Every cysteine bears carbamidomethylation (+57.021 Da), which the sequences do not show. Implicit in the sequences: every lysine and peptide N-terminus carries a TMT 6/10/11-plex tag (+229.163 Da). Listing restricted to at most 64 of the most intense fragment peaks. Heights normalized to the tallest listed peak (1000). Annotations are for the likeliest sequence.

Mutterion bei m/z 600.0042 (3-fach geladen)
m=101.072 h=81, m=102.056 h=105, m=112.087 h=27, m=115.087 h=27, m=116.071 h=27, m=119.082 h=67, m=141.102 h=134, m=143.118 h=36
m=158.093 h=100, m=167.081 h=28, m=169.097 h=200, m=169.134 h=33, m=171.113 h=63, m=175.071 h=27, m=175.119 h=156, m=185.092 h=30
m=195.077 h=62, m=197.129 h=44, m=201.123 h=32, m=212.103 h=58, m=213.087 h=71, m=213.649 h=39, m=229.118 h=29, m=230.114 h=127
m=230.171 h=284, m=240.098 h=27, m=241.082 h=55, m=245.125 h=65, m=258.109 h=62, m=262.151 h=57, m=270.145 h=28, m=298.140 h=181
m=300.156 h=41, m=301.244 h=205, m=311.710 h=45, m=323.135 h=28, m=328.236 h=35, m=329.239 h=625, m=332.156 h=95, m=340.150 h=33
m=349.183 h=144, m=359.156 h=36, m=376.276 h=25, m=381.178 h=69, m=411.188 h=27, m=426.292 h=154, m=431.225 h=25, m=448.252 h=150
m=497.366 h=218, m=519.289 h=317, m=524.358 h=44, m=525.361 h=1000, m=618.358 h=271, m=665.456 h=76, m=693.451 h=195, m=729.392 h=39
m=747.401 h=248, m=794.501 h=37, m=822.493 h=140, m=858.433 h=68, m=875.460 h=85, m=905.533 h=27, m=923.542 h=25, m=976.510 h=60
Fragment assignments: 175.119 y1, 262.151 y2, 349.183 y3, 448.252 y4, 519.289 y5, 618.358 y6, 747.401 y7, 875.460 y8, 976.510 y9, 329.239 b1, 426.292 b2, 525.361 b3, 693.451 b5, 822.493 b6, 923.542 b7, 158.093 y1-NH3, 245.125 y2-NH3, 332.156 y3-NH3, 431.225 y4-NH3, 729.392 y7-H2O, 858.433 y8-NH3, 905.533 b7-H2O, 301.244 a1, 497.366 a3, 665.456 a5, 794.501 a6, 141.102 internal PA-CO, 143.118 internal VA-CO, 169.097 internal PA, 169.134 internal PV-CO, 171.113 internal VA, 175.071 internal SS, 197.129 internal PV, 201.123 internal EV-CO, 212.103 internal TQ-H2O, 229.118 internal EV, 230.114 internal TQ, 240.098 internal QE-H2O, 258.109 internal QE, 298.140 internal PAE, 300.156 internal EVA, 359.156 internal ETQ, 101.072 imm. Q, 102.056 imm. E, 112.087 imm. R-NH3, 230.171 intact tag
Possible identities:
- VPVPAETQEVAVSSR: firm
Modified residues: only the fixed ones; Chemical formula: C75[13C]4H133N20[15N]O26; Share of listed intensity explained: 89%; Bond coverage: 13 of 14; Observed mass: 1796.991 Da; Order not fixed by the main ion series: P4-A5

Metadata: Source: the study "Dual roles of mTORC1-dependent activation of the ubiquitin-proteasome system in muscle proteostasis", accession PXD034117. Organism(s): Mus musculus. Experimental condition: material: skeletal muscle. The protein sample was treated with trypsin for digestion. The data come from Q Exactive HF.